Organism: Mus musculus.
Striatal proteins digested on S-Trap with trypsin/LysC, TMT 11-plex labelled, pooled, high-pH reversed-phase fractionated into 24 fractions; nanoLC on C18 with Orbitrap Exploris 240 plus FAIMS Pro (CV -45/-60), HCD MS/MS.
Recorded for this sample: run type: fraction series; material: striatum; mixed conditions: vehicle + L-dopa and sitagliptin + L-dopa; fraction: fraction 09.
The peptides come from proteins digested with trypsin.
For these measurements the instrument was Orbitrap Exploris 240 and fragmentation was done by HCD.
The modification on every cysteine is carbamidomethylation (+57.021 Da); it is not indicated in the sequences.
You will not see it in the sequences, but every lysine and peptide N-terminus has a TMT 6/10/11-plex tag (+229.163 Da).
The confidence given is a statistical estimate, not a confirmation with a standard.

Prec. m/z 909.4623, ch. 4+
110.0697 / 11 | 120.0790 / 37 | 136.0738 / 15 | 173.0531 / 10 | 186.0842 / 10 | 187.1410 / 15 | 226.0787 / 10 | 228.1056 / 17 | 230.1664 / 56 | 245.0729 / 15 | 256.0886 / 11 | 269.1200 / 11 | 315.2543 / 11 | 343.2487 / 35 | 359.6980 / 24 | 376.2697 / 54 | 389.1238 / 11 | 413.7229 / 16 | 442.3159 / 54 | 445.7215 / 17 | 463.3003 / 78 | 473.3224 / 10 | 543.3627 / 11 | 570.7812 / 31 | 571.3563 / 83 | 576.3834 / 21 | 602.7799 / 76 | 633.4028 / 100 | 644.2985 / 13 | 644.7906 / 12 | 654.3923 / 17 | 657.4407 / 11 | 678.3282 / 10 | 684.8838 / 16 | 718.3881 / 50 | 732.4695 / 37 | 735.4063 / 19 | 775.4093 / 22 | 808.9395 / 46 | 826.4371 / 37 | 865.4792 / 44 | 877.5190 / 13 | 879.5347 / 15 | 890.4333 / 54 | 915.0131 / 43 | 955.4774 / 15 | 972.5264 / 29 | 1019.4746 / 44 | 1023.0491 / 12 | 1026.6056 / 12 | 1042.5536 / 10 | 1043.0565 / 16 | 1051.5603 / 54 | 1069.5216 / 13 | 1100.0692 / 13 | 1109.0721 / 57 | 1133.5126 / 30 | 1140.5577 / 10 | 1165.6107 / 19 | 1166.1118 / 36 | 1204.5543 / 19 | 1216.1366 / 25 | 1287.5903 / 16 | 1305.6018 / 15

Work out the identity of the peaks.
376.27 = y1 +K; 463.30 = y2 +S; 576.38 = y3 +L; 633.40 = y4 +G; 732.47 = y5 +V; 879.53 = y6 +F; 1026.61 = y7 +F; 684.88 = y10++ +GRE; 735.41 = y11++ +T; 808.94 = y12++ +F; 865.48 = y13++ +L; 915.01 = y14++ +V; 972.53 = y15++ +D; 1023.05 = y16++ +T; 1051.56 = y17++ +G; 1109.07 = y18++ +D; 1165.61 = y19++ +L; 1216.14 = y20++ +T; 343.25 = b1 +I; 442.32 = b2 +V; 571.36 = b3 +E; 718.39 = b4 +M(ox); 775.41 = b5 +G; 890.43 = b6 +D; 1019.47 = b7 +E; 1133.51 = b8 +N; 1204.55 = b9 +A; 1305.60 = b10 +T; 1042.55 = y17-H2O++; 1043.06 = y17-NH3++; 1100.07 = y18-H2O++; 654.39 = b4-CH4SO; 826.44 = b6-CH4SO; 955.48 = b7-CH4SO; 1069.52 = b8-CH4SO; 1140.56 = b9-CH4SO; 1287.59 = b10-H2O; 315.25 = a1; 543.36 = a3; 173.05 = internal GD; 186.08 = internal NA; 245.07 = internal DE; 389.12 = internal DGTD; 120.08 = Imm-F; 230.17 = whole tag; 1166.11 = y19++ M+1

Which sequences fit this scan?
1. IVEM(ox)GDENATLDGTDVLFTGREFFVGLSK	0.99